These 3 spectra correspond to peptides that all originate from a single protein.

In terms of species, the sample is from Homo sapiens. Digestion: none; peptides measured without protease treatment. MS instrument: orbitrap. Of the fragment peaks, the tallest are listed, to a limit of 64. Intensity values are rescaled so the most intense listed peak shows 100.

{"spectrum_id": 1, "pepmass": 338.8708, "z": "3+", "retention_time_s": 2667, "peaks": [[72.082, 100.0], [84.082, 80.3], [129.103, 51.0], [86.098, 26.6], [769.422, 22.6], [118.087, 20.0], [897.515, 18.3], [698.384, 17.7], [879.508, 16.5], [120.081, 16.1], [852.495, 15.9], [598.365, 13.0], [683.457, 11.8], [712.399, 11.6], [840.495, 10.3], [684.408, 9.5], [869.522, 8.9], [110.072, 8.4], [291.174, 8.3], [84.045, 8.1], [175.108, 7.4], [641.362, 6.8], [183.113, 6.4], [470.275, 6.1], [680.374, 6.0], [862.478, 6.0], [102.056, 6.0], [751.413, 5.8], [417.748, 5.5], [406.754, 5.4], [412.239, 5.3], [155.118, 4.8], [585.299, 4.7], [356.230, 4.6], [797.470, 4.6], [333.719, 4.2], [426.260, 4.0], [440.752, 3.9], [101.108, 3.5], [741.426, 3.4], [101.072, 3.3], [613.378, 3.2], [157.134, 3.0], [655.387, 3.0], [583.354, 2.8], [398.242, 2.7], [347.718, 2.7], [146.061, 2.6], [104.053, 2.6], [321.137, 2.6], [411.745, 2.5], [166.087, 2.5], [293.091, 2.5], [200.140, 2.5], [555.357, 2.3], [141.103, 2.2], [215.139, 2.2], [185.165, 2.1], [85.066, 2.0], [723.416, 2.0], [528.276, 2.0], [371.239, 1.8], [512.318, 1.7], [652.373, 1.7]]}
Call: KALERLEGV
Confidence: almost certain, 98%
Other contenders: nothing close
Annotation:
mz,ion
72.08,V immonium
84.05,E-H2O immonium
84.08,K-NH3 immonium
86.10,L/I immonium
101.11,a1
102.06,E immonium
118.09,y1
175.11,y2
183.11,b2-NH3
200.14,b2
291.17,b5-NH3++
347.72,b6-NH3++
356.23,b6++
411.75,b7-H2O++
412.24,b7-NH3++
440.75,b8-NH3++
470.28,int ALER
512.32,int LERL
528.28,int ERLE
598.37,b5
840.50,b7
869.52,a8
879.51,b8-H2O
897.52,b8

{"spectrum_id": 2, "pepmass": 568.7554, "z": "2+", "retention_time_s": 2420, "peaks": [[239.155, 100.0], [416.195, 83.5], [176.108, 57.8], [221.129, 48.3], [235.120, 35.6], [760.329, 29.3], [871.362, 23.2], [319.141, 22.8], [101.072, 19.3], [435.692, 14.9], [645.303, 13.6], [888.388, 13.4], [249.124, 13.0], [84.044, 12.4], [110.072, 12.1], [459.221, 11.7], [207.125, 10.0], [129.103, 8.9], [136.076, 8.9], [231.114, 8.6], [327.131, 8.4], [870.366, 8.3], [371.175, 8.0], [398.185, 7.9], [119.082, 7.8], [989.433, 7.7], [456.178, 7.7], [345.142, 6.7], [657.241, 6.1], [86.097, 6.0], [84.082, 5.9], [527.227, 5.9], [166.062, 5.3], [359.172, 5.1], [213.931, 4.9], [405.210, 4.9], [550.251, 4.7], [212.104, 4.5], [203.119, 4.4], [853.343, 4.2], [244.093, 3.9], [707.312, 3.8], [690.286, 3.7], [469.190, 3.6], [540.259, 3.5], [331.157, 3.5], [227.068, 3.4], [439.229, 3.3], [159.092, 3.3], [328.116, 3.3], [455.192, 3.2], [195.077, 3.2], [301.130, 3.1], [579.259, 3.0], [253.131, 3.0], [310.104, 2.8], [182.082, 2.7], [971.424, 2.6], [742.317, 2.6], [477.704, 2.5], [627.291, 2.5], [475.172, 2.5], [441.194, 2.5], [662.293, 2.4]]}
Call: FTQDTQPHY
Confidence: almost certain, 99%
Other contenders: nothing close
Annotation:
mz,ion
84.04,Q-NH3 immonium
101.07,Q immonium
110.07,H immonium
136.08,Y immonium
182.08,y1
207.13,int PH-CO
221.13,a2
231.11,b2-H2O
235.12,int PH
244.09,int QD
249.12,b2
301.13,y2-H2O
319.14,y2
327.13,int TQD-H2O
345.14,int TQD
359.17,b3-H2O
398.19,y3-H2O
416.20,y3
435.69,y7-H2O++
527.23,y4-NH3
627.29,y5-H2O
645.30,y5
742.32,y6-H2O
760.33,y6
871.36,y7-NH3
888.39,y7
971.42,y8-H2O
989.43,y8

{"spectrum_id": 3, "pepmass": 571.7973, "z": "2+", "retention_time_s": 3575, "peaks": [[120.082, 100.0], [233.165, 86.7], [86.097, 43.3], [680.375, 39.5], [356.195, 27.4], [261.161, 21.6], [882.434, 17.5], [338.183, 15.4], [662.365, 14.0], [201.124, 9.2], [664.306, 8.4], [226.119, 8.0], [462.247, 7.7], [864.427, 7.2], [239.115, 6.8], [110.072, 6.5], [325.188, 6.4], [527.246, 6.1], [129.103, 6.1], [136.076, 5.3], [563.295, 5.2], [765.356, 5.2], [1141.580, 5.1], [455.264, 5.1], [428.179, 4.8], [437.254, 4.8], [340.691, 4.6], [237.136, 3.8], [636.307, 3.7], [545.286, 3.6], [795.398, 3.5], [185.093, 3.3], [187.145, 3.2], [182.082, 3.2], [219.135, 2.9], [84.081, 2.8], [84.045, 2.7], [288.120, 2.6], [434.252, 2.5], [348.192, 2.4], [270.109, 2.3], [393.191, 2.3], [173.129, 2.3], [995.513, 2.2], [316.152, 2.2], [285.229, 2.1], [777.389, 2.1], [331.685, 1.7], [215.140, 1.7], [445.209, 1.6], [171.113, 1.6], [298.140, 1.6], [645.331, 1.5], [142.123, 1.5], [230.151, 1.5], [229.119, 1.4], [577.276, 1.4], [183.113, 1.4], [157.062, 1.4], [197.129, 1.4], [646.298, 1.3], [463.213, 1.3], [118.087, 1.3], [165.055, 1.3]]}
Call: FLSDPQVHTV
Confidence: almost certain, 99%
Other contenders: nothing close
Annotation:
mz,ion
84.05,Q-NH3 immonium
86.10,L/I immonium
110.07,H immonium
118.09,y1
120.08,F immonium
201.12,y2-H2O
219.14,y2
226.12,int PQ
233.17,a2
237.14,int VH
239.12,int HT
261.16,b2
298.14,int LSD-H2O
316.15,int LSD
325.19,int PQV
331.69,y6-H2O++
338.18,y3-H2O
340.69,y6++
348.19,b3
356.20,y3
428.18,int SDPQ
437.25,y4-H2O
445.21,b4-H2O
455.26,y4
462.25,int PQVH
563.30,int PQVHT
662.37,y6-H2O
680.38,y6
777.39,y7-H2O
795.40,y7
864.43,y8-H2O
882.43,y8
995.51,y9

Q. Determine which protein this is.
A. Cytoplasmic dynein 1 heavy chain 1 (DYNC1H1, Q14204).